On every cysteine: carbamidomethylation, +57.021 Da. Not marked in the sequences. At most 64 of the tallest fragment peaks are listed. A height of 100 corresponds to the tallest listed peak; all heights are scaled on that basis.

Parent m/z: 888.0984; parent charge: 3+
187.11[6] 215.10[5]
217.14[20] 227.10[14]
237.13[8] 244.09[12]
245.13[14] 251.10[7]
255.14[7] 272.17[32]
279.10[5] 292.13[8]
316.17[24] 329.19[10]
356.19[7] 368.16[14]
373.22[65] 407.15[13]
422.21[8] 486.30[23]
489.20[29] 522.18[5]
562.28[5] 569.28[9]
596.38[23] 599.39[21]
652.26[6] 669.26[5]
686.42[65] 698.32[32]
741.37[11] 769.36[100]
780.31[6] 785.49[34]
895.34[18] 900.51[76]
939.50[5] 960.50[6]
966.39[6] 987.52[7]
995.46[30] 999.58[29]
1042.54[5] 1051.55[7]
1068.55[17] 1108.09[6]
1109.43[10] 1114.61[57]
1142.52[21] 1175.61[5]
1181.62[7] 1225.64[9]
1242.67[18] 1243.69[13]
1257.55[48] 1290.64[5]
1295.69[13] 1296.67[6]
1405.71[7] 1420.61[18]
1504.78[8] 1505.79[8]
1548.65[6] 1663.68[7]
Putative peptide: HVGQFEAPEFDYQDVDVSLITPR
Est. probability: 99%
Chemical formula: C120H176N30O39
Calculated mass: 2661.2711 Da
Precursor error: +0.9 ppm
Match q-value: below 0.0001
Neutral mass: 2661.273 Da
Explained peaks: 272.17 is y2; 373.22 is y3; 486.30 is y4; 599.39 is y5; 686.42 is y6; 785.49 is y7; 900.51 is y8; 999.58 is y9; 1114.61 is y10; 1242.67 is y11; 237.13 is b2; 422.21 is b4; 569.28 is b5; 698.32 is b6; 769.36 is b7; 995.46 is b9; 1142.52 is b10; 1257.55 is b11; 1420.61 is b12; 255.14 is y2-NH3; 356.19 is y3-NH3; 1225.64 is y11-NH3; 741.37 is a7; 187.11 is int(VS); 215.10 is int(DV); 227.10 is int(PE); 244.09 is int(QD); 251.10 is int(DY-CO); 279.10 is int(DY); 292.13 is int(YQ); 407.15 is int(DYQ); 489.20 is int(PEFD); 522.18 is int(DYQD); 652.26 is int(PEFDY)
Probable second peptide in the scan: MLAMLQNAGLITLDSKVEAVDATQK [z=3] - 245.13 is b2; 316.17 is b3; 562.28 is y5; 960.50 is y9; 1504.78 is y14

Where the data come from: Taxonomy: Bacillus atrophaeus ATCC 9372. Sample details: strain: ATCC 9372; material: spores; extract: SDS-PAGE single band, trypsin digest. Proteins were digested with trypsin. Data were collected on Q Exactive HF.